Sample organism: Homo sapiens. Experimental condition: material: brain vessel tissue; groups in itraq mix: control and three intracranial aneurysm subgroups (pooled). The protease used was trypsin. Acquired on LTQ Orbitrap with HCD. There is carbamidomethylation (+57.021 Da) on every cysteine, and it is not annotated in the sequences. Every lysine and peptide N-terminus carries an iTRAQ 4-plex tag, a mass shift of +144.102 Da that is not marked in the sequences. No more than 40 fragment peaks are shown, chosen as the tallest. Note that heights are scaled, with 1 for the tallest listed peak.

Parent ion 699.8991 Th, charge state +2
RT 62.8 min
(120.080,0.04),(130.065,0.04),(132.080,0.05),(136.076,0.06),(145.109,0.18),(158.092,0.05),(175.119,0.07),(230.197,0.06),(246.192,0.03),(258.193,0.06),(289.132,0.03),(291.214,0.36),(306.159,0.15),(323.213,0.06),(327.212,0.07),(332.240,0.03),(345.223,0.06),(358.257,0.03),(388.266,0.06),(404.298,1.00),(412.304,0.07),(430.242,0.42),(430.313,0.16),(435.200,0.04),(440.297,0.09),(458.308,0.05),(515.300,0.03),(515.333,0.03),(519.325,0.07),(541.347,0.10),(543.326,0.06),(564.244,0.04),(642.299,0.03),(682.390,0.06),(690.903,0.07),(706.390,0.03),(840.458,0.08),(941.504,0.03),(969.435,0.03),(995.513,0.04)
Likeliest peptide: LSITGTYDLK (prob. 90%)
Theoretical neutral mass: 1397.8010 Da | Share of listed intensity explained: 65% | Bonds covered: 8 of 9 | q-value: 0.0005 | From protein: Alpha-1-antitrypsin (SERPINA1, P01009) | Order taken from the database: G5-T6
Ions assigned:
| m/z | ion |
|---|---|
| 136.076 | imm(Y) |
| 145.109 | cleaved tag |
| 230.197 | a1+ |
| 258.193 | b1+ |
| 291.214 | y1+ |
| 327.212 | b2-H2O+ |
| 345.223 | b2+ |
| 404.298 | y2+ |
| 430.313 | a3+ |
| 440.297 | b3-H2O+ |
| 458.308 | b3+ |
| 519.325 | y3+ |
| 541.347 | b4-H2O+ |
| 682.390 | y4+ |
| 690.903 | p-H2O++ |
| 840.458 | y6+ |
| 941.504 | y7+ |
| 995.513 | b8+ |